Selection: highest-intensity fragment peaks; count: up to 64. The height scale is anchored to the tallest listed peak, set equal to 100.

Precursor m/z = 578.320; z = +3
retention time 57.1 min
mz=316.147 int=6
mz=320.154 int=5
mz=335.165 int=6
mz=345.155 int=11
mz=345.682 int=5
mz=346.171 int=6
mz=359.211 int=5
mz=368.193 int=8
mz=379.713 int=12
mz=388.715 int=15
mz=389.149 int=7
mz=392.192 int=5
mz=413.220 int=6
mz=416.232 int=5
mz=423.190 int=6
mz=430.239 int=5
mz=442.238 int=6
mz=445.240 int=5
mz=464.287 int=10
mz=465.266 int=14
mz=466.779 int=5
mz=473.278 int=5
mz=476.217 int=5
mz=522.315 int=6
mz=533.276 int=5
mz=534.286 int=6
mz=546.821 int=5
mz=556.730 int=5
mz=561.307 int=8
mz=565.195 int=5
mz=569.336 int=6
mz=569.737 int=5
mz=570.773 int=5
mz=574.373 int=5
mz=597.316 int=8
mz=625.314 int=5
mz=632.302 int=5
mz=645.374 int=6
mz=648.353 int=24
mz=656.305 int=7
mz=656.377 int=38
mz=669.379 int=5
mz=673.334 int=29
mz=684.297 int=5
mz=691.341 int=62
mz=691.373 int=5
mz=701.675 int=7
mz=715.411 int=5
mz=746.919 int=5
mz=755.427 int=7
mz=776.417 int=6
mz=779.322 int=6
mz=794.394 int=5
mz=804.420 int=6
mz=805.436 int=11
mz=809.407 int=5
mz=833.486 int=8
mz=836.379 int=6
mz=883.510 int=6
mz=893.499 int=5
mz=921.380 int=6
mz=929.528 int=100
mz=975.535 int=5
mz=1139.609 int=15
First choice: YSKPNTIPAISIDSVK
Confidence: weak, 60%
Neutral mass: 1731.938 Da
Ion assignments: y6 = 648.35; y9 = 929.53; y9++ = 465.27; b6 = 691.34; b6++ = 346.17; b7 = 804.42; b6-H2O = 673.33; b8-H2O++ = 442.24; int SID = 316.15

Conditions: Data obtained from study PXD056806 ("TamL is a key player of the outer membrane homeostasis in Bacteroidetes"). The sample analysed here came from Flavobacterium johnsoniae. Sample details: medium: CYE medium. Enzymatic digestion was performed using trypsin. Note that the instrument was timsTOF Pro.